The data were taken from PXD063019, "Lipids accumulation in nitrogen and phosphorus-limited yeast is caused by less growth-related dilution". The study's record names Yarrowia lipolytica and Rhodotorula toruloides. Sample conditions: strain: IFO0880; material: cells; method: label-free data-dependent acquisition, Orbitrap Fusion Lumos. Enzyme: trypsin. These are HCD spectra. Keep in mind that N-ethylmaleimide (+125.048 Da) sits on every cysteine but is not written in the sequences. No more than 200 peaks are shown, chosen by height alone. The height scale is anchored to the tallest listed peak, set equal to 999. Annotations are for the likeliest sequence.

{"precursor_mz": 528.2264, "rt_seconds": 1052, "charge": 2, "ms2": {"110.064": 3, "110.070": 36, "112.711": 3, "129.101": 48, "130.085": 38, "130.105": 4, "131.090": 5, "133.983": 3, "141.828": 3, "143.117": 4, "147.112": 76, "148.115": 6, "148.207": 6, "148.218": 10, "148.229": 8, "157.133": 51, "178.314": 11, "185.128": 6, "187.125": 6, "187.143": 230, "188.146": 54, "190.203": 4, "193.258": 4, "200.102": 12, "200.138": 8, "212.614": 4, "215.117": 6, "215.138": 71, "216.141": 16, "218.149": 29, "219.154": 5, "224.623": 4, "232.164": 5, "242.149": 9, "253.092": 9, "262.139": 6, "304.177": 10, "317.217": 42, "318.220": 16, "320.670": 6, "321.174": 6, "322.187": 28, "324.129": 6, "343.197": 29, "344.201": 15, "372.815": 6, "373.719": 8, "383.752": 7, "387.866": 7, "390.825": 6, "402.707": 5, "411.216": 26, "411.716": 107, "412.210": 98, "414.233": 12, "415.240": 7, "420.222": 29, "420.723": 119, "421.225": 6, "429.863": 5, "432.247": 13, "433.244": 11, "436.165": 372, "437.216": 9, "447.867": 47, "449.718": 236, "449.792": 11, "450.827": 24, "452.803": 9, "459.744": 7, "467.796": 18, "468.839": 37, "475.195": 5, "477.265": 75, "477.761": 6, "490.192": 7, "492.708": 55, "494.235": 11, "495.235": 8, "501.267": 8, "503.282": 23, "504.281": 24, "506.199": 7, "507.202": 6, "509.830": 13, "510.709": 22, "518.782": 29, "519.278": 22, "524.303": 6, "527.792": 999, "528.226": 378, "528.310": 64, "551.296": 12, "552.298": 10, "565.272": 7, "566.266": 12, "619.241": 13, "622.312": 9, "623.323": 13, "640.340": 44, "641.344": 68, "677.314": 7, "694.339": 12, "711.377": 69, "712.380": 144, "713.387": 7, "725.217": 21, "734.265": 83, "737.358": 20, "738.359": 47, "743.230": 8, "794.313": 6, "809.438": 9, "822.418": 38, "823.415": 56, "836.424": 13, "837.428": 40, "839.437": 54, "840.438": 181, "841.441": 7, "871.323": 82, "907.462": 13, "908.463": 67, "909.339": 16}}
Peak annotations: 110.070 -> imm(H), 129.101 -> y1-H2O, 130.085 -> y1-NH3, 130.105 -> y1-H2O M+1, 131.090 -> y1-NH3 M+1, 147.112 -> y1, 148.115 -> y1 M+1, 157.133 -> a2, 185.128 -> b2, 262.139 -> y2, 304.177 -> b3-H2O, 322.187 -> b3, 436.165 -> y6²⁺, 437.216 -> b4, 490.192 -> y3, 492.708 -> y7²⁺, 528.226 -> parent²⁺, 619.241 -> y4, 734.265 -> y5, 794.313 -> b6, 871.323 -> y6, 909.339 -> b7
Match: ALHDECDK
Match confidence: very high, 99%
PTMs: only the fixed ones
Elemental formula: C43H66N12O17S
Calculated mass: 1054.4390 Da
Precursor error: -0.7 ppm
Cleavages seen: 7 of 7
Order taken from the database: none